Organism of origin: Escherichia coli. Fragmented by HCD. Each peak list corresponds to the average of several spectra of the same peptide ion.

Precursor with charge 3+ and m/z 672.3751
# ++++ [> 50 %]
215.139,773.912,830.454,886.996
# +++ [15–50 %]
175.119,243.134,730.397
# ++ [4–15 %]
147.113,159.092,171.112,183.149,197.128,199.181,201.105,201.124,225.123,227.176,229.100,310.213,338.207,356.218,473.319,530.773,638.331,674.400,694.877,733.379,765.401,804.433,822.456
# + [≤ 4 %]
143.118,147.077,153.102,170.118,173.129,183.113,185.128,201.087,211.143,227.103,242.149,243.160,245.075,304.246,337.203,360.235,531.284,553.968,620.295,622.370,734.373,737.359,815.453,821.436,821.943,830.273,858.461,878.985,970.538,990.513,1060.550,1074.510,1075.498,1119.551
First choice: EIIISALREWMAELGKR
Match confidence: 0.99
Other possibilities: nothing close
Modifications: none; Calculated mass: 2014.1034 Da; Explained intensity: 80%; Backbone bonds with an ion: 12 of 16; Protein match: CDP-diacylglycerol--glycerol-3-phosphate 3-phosphatidyltransferase (pgsA, P0ABF8); Protein's organism: Escherichia coli; Stretches of unproven order: E1-I2, R8-E9, A12-E13, G15-K16
Peak identities: 773.91 y13 2+, 830.45 y14 2+, 887.00 y15 2+, 215.14 a2, 243.13 b2, 730.40 y12 2+, 175.12 y1, 199.18 internal-II-CO, 473.32 y4, 159.09 immonium W, 338.21 b3-H2O, 356.22 b3, 225.12 b2-H2O, 694.88 y11 2+, 201.12 internal-IS, 804.43 y7, 765.40 y13-NH3 2+, 638.33 y10 2+, 227.18 internal-II, 822.46 y14-NH3 2+ 13C, 171.11 internal-LG, 201.09 internal-AE, 143.12 internal-LG-CO, 185.13 internal-AL, 821.94 y14-NH3 2+, 173.13 internal-IS-CO, 360.24 y3, 337.20 y6 2+, 990.51 y8, 553.97 y14 3+, 183.11 internal-IS-H2O